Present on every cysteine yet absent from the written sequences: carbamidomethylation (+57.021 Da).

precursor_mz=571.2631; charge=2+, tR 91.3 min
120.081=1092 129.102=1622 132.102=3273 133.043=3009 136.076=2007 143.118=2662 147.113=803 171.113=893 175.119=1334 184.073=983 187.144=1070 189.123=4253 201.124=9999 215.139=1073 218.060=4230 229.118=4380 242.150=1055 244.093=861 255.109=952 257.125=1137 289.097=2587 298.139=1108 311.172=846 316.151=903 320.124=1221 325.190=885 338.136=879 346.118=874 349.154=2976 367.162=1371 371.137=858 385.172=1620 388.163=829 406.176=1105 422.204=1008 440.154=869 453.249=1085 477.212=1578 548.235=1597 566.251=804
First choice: DLSSYVAGCGL - confident
Modifications: only the fixed ones
Elemental formula: C48H76N12O18S
Share of listed intensity explained: 70%
Backbone bonds with an ion: 8 of 10
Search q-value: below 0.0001
Measured neutral mass: 1140.512 Da
Peaks accounted for:
132.102 → y1
133.043 → imm C(cam)
136.076 → imm Y
171.113 → y2-H2O
189.123 → y2
201.124 → a2
218.060 → internal GC
229.118 → b2
289.097 → internal AGC
298.139 → b3-H2O
316.151 → b3
320.124 → internal SSY-H2O
338.136 → internal SSY
346.118 → internal AGCG
349.154 → y3
385.172 → b4-H2O
388.163 → y4-H2O
406.176 → y4
477.212 → y5
548.235 → b5-H2O
566.251 → b5

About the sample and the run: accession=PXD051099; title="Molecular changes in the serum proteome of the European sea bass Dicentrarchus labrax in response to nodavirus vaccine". Sample organism: Dicentrarchus labrax. Sample details: material: blood serum. Peptides were produced with trypsin as the protease. Mass spectrometer: Orbitrap Exploris 480.